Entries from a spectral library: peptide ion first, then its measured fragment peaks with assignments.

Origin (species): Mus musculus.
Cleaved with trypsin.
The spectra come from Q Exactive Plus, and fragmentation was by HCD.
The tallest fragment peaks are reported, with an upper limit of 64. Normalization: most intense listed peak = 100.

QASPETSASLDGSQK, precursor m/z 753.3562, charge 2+
104.993 -> 7
129.103 -> 35 = y1-H2O+
130.087 -> 9 = y1-NH3+
147.113 -> 31 = y1+
154.098 -> 16
155.081 -> 22
159.077 -> 11 = int. AS
171.113 -> 10
172.108 -> 32 = a2+
173.128 -> 29 = int. SL-CO
182.092 -> 24 = b2-H2O+
183.077 -> 26 = b2-NH3+
185.093 -> 10 = int. SP
189.086 -> 7 = int. TS
199.108 -> 17 = int. PE-CO
200.103 -> 95 = b2+
201.123 -> 19 = int. SL
218.149 -> 17
227.104 -> 50 = int. PE
253.929 -> 13
269.125 -> 30 = b3-H2O+
270.107 -> 13 = b3-NH3+
287.134 -> 49 = b3+
328.150 -> 21 = int. PET
397.171 -> 13
401.212 -> 14 = y4-H2O+
419.226 -> 42 = y4+
432.279 -> 11
534.251 -> 22 = y5+
597.251 -> 11 = b6-NH3+
601.294 -> 16 = y12-H2O++
610.293 -> 39 = y12++
647.328 -> 15 = y6+
653.302 -> 16
734.374 -> 41 = y7+
735.365 -> 16
744.353 -> 33 = precursor-H2O++
805.402 -> 25 = y8+
823.379 -> 10
892.432 -> 45 = y9+
974.514 -> 12
985.454 -> 13
993.485 -> 77 = y10+
1049.453 -> 22
1104.521 -> 10 = y11-H2O+
1122.533 -> 13 = y11+
1123.516 -> 9
1175.482 -> 10
1201.578 -> 10 = y12-H2O+
1219.579 -> 100 = y12+
1271.627 -> 10
1306.623 -> 34 = y13+
1307.608 -> 19
1377.645 -> 13 = y14+
Probability: 0.90

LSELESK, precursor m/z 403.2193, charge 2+
56.050 -> 6
60.045 -> 4 = imm S
70.066 -> 15
72.082 -> 49
72.086 -> 2
74.000 -> 2
74.006 -> 7
74.010 -> 2
74.013 -> 3
74.016 -> 2
74.061 -> 7
84.045 -> 10 = imm E-H2O
84.082 -> 20 = imm K-NH3
86.097 -> 100 = imm L/I
87.056 -> 3
88.040 -> 3
101.072 -> 7
102.055 -> 8 = imm E
104.054 -> 4
110.072 -> 10
120.081 -> 4
129.066 -> 2
129.103 -> 27 = y1-H2O+
130.087 -> 6 = y1-NH3+
132.081 -> 2
136.076 -> 14
143.118 -> 11
147.113 -> 11 = y1+
155.119 -> 3
158.060 -> 3
159.077 -> 5
159.092 -> 5
159.113 -> 3
171.113 -> 3
173.129 -> 10 = a2+
175.119 -> 24
183.113 -> 6 = b2-H2O+
185.165 -> 18
187.072 -> 4
196.145 -> 4
197.129 -> 4
201.124 -> 8 = b2+
204.135 -> 3
213.160 -> 3
215.140 -> 5
217.082 -> 3
234.145 -> 8 = y2+
237.123 -> 3
243.134 -> 4
265.118 -> 3
272.173 -> 13
288.204 -> 9
306.160 -> 3
377.180 -> 5
393.711 -> 3
466.243 -> 7
563.282 -> 7
564.246 -> 4
571.321 -> 3
594.300 -> 16
605.316 -> 4 = y5+
635.320 -> 3
692.350 -> 9 = y6+
707.385 -> 3
Probability: 0.95

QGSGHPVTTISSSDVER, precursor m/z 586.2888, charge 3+
129.103 -> 26
130.086 -> 7
147.077 -> 7
147.113 -> 15
169.134 -> 12
175.119 -> 43 = y1+
185.092 -> 7
187.145 -> 8
199.181 -> 7
200.140 -> 14
201.124 -> 6 = int. VT
226.155 -> 7
228.135 -> 7
263.151 -> 5
274.120 -> 17 = b6-NH3++
292.131 -> 11
294.182 -> 16
309.162 -> 24
309.656 -> 15
313.152 -> 8
323.160 -> 13 = b7-H2O++
334.681 -> 5
364.678 -> 7
403.231 -> 24 = y3+
406.197 -> 9
412.217 -> 8
415.200 -> 11
415.696 -> 12
421.195 -> 10
422.182 -> 10
424.206 -> 10 = b9-H2O++
449.189 -> 22 = b5-H2O+
450.175 -> 20 = b5-NH3+
467.200 -> 6 = b5+
487.289 -> 16
512.265 -> 8
518.262 -> 12 = y4+
524.268 -> 8 = b11-H2O++
567.297 -> 6
568.323 -> 17
569.307 -> 27
597.281 -> 9
605.291 -> 29 = y5+
646.298 -> 15 = b7-NH3+
692.322 -> 38 = y6+
696.344 -> 13
729.333 -> 10
761.348 -> 7 = y7-H2O+
779.355 -> 100 = y7+
812.373 -> 10
830.381 -> 24
847.413 -> 9 = b9-H2O+
848.400 -> 14
849.392 -> 7
865.418 -> 7 = b9+
892.438 -> 12 = y8+
910.426 -> 13
943.441 -> 17
944.456 -> 8
945.369 -> 6
960.468 -> 10
993.485 -> 10 = y9+
1094.535 -> 21 = y10+
1290.646 -> 7 = y12+
Probability: 0.99

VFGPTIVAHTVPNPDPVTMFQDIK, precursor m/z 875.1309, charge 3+
184.108 -> 12 = int. PN-CO
185.092 -> 10 = int. PD-CO
187.145 -> 7
197.129 -> 17 = int. VP
201.124 -> 6 = int. TV
212.103 -> 66 = int. PN
213.087 -> 24 = int. PD
219.150 -> 78 = a2+
226.083 -> 6
247.145 -> 29 = b2+
260.198 -> 19 = y2+
298.175 -> 7 = int. TVP
304.164 -> 16 = b3+
327.131 -> 9 = int. NPD
345.142 -> 8
375.226 -> 7 = y3+
409.214 -> 8
424.185 -> 28 = int. PNPD
503.280 -> 10 = y4+
504.279 -> 10
508.288 -> 9
539.786 -> 35 = y9++
642.275 -> 11
645.829 -> 11 = y11++
650.348 -> 14 = y5+
729.874 -> 10
748.401 -> 63
751.376 -> 10 = y13++
777.423 -> 9
781.391 -> 10 = y6+
819.371 -> 9
858.482 -> 12
877.456 -> 23
878.448 -> 21
882.440 -> 35 = y7+
922.516 -> 7 = b9+
932.457 -> 8
933.442 -> 7
981.507 -> 13 = y8+
990.526 -> 30
991.527 -> 31
1005.544 -> 10 = b10-H2O+
1023.561 -> 17 = b10+
1031.450 -> 7
1047.480 -> 9
1078.566 -> 100 = y9+
1087.583 -> 11
1103.597 -> 8
1104.624 -> 29 = b11-H2O+
1122.637 -> 25 = b11+
1160.574 -> 13
1189.620 -> 17
1193.580 -> 8 = y10+
1194.588 -> 8 = y10+ 13C
1218.626 -> 6
1219.647 -> 10
1290.643 -> 30 = y11+
1292.630 -> 10
1299.674 -> 19
1306.678 -> 8
1333.734 -> 15 = b13+
1501.735 -> 28 = y13+
1545.809 -> 12 = b15+
1547.824 -> 7
Probability: 0.99